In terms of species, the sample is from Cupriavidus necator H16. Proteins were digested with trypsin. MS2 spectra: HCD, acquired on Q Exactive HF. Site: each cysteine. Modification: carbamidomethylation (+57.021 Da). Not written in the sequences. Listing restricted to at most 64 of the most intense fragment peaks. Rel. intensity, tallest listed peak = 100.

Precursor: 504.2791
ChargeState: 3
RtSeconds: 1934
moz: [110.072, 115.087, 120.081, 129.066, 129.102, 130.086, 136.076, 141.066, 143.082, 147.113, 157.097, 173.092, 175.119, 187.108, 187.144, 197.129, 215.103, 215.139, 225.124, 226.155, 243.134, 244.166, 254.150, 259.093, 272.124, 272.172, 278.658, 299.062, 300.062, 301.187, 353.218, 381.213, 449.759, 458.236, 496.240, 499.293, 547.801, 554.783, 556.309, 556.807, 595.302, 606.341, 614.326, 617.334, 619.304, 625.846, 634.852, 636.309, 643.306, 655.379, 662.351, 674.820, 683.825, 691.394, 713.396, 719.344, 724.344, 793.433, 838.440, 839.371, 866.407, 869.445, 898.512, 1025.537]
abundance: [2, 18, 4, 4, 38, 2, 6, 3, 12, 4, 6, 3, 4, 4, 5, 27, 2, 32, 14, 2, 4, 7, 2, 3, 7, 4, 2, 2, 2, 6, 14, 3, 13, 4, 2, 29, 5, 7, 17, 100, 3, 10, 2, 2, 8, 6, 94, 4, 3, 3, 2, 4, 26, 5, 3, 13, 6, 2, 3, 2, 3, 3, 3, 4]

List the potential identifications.
ELGVDVSRVPGTGPK
How sure: 99%

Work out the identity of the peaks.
[(147.113, "y1 +K"), (244.166, "y2 +P"), (301.187, "y3 +G"), (556.309, "y6 +PGT"), (278.658, "y6++"), (655.379, "y7 +V"), (898.512, "y9 +SR"), (449.759, "y9++"), (499.293, "y10++ +V"), (556.807, "y11++ +D"), (606.341, "y12++ +V"), (634.852, "y13++ +G"), (691.394, "y14++ +L"), (243.134, "b2 +EL"), (129.102, "y1-H2O"), (130.086, "y1-NH3"), (226.155, "y2-H2O"), (547.801, "y11-H2O++"), (625.846, "y13-H2O++"), (225.124, "b2-H2O"), (381.213, "b4-H2O"), (496.240, "b5-H2O"), (838.440, "b8-H2O"), (215.139, "a2"), (157.097, "int GV"), (187.108, "int VS"), (197.129, "int VP"), (215.103, "int VD"), (254.150, "int VPG"), (272.124, "int GVD"), (458.236, "int DVSR")]

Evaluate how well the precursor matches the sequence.
The calculated m/z comes out at 504.2790, for an error of +0.2 ppm.

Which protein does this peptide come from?
Dihydrolipoyllysine-residue acetyltransferase component of pyruvate dehydrogenase complex (pdhB, Q59098), residues 261 to 275 (not unique: other genes encoding it, 1).

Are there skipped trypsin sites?
Uncut after R8; total 1.